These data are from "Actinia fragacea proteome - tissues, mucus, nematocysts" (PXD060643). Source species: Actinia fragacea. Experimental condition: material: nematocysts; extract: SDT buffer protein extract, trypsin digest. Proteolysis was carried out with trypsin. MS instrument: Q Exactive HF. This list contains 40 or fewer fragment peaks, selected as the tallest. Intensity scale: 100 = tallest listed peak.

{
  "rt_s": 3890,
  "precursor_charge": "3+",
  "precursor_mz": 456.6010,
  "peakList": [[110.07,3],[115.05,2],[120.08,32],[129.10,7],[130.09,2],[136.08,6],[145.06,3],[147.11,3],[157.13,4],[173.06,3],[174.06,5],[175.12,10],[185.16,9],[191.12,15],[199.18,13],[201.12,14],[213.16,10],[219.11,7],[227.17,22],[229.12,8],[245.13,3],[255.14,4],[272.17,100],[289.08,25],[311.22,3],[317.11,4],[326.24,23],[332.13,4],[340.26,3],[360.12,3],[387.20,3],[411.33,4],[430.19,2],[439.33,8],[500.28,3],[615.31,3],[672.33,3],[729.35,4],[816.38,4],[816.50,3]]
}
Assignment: ILVILSGGDLDPR
Estimated confidence: high
Modifications: none
Monoisotopic mass: 1366.7820 Da
Cleavages seen: 11 of 12
Observed mass: 1366.781 Da
Labelled peaks:
mz,ion
175.12,y1
272.17,y2
387.20,y3
500.28,y4
615.31,y5
672.33,y6
729.35,y7
816.38,y8
227.17,b2
326.24,b3
439.33,b4
255.14,y2-NH3
199.18,a2
411.33,a4
115.05,int. GG
145.06,int. SG
173.06,int. GD
185.16,int. LV-CO
201.12,int. LS
213.16,int. LV
229.12,int. DL
317.11,int. SGGD